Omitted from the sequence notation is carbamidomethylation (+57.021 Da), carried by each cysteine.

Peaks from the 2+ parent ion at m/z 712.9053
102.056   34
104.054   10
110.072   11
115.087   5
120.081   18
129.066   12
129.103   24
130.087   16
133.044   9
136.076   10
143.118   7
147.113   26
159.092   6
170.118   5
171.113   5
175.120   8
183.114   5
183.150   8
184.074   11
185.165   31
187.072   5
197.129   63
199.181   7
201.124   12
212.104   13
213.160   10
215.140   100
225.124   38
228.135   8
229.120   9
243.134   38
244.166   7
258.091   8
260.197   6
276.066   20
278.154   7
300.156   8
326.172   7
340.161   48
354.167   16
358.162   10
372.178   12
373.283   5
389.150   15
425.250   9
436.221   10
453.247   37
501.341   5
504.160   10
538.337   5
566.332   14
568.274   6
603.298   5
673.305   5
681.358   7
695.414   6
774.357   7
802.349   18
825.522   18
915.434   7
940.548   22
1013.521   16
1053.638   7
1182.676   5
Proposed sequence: EIEIDLPNQLIK 0.99
Modified residues: none
Chemical formula: C64H109N15O21
Calculated mass: 1423.7922 Da
Mass error: +2.7 ppm
Cleavages seen: 8 of 11
Observed mass: 1423.796 Da
Order not fixed by the main ion series: E1-I2, L6-N8
Peak assignments:
a2: 215.140
int. PNQ: 340.161
b2-H2O: 225.124
b2: 243.134
int. LPNQ: 453.247
a1: 102.056
y1: 147.113
y1-H2O: 129.103
y8: 940.548
y7: 825.522
b3-H2O: 354.167
y1-NH3: 130.087
int. PNQLI: 566.332
b3: 372.178
int. EID: 358.162
y9: 1053.638
int. DLP: 326.172
y6-NH3: 695.414
y2: 260.197
y3: 373.283
y10: 1182.676
y4: 501.341

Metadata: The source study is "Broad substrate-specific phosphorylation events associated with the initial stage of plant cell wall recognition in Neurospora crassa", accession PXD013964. Derived from Neurospora crassa. Sample details: strain: FGSC 2489; genotype: wild type; medium: Vogel's salts, pre-grown on 2% sucrose; treatment: D-xylose; dose: 2 mM; time: 2 minute. The enzyme used for digestion was trypsin. The experiment used Q Exactive as its mass spectrometer.